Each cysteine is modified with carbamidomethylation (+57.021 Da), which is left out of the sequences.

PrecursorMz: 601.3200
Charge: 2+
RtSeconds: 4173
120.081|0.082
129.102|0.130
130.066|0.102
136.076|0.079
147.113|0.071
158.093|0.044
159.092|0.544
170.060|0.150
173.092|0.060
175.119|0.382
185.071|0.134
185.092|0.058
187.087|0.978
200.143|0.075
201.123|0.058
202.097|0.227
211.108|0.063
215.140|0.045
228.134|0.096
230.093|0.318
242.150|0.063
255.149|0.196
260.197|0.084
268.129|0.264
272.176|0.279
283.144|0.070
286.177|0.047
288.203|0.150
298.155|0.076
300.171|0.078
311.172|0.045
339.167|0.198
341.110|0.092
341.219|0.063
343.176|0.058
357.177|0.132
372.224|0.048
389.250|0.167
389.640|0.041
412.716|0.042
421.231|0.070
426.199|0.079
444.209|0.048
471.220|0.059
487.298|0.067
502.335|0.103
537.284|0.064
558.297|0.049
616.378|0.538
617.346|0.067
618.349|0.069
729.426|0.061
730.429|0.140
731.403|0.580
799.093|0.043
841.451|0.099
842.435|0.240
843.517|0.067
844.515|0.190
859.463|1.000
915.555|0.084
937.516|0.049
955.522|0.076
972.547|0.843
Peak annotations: 175.119 (y1); 288.203 (y2); 389.250 (y3); 502.335 (y4); 616.378 (y5); 731.403 (y6); 859.463 (y7); 972.547 (y8); 230.093 (b1); 343.176 (b2); 158.093 (y1-NH3); 372.224 (y3-NH3); 841.451 (y7-H2O); 842.435 (y7-NH3); 421.231 (y7-H2O++); 955.522 (y8-NH3); 202.097 (a1); 215.140 (internal-LT); 228.134 (internal-NL); 242.150 (internal-LQ); 357.177 (internal-LQD); 444.209 (internal-DNLT); 471.220 (internal-LQDN); 159.092 (imm W)
ID: [Carbamyl]-WLQDNLTLR (secure)
PTMs: carbamylation on the N-terminus
Calculated mass: 1200.6251 Da
Cleavages seen: 8 of 8
Taxon: Homo sapiens
Observed mass: 1200.625 Da
Residues the ladder does not order: none

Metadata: The sample analysed here came from Homo sapiens. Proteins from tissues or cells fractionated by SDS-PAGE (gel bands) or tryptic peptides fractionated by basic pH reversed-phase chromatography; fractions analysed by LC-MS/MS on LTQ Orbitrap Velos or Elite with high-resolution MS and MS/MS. Recorded for this sample: clinical group: histologically normal; time: adult; material: CD4+ T cells; extract: basic reversed-phase peptide fractionation; method: basic reversed-phase fractionation, LTQ Orbitrap Elite; fraction: 18. Proteolytic enzyme: trypsin. The data were collected using HCD fragmentation.